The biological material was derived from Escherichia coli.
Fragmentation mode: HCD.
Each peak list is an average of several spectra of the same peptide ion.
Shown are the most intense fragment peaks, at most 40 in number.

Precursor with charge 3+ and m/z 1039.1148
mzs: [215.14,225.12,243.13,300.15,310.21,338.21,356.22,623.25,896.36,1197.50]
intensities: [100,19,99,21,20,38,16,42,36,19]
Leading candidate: ELIADSVEYMVNAHC[+57.0215]ADAMVC[+57.0215]ISNC[+57.0215]DK 60% or anything else 40%
Labelled peaks: a(2) (215.14), b(2)-H2O (225.12), b(2) (243.13), IAD internal (300.15), b(3)-H2O (338.21), b(3) (356.22), y(5) (623.25), y(7) (896.36), y(10) (1197.50)